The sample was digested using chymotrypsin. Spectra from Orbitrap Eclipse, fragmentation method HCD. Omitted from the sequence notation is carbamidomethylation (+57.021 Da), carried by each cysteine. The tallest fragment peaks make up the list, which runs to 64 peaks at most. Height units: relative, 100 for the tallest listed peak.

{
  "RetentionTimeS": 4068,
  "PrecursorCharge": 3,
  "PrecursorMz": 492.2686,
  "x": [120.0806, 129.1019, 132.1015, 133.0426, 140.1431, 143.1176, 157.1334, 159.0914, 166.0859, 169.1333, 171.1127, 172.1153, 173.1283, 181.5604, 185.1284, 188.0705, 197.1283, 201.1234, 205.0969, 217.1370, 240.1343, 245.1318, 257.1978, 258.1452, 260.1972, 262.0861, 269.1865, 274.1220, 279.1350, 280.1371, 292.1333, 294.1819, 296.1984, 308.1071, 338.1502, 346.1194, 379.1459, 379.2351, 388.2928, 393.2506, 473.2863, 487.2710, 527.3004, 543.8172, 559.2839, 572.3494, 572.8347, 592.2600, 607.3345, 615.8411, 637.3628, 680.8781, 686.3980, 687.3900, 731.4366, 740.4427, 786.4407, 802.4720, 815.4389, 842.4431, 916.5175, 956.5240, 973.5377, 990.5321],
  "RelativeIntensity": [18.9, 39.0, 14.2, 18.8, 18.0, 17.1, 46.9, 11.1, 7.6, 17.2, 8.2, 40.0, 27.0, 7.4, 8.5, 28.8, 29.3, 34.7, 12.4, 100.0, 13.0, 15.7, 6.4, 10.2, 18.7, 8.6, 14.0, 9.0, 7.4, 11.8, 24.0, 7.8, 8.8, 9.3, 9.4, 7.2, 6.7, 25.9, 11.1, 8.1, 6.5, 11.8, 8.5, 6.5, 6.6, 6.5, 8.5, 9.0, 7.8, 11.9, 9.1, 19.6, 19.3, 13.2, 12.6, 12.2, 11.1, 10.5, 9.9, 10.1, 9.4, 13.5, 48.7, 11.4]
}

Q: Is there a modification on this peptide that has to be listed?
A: The answer is no.

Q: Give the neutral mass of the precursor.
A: By the relation M = (m/z − 1.00728) × 3, M is 1473.784 Da.

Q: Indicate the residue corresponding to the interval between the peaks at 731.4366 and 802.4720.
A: Gap: 71.0354 | Match: alanine (A) | Residue mass: 71.0371

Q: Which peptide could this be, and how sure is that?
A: MLSGIGNADDLKKL (very strong, 99%)

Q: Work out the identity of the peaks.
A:
m/z 132.1015: y1
m/z 217.1370: a2
m/z 240.1343: internal LSG-H2O
m/z 245.1318: b2
m/z 258.1452: internal LSG
m/z 260.1972: y2
m/z 388.2928: y3
m/z 487.2710: y9(2+)
m/z 543.8172: y10(2+)
m/z 559.2839: b6
m/z 607.3345: y12-NH3(2+)
m/z 615.8411: y12(2+)
m/z 731.4366: y6
m/z 802.4720: y7
m/z 916.5175: y8
m/z 973.5377: y9

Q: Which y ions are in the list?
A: y1, y2, y3, y6, y7, y8, y9, y10 and y12.

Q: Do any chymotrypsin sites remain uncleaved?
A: It contains 2, located after L2 and L11.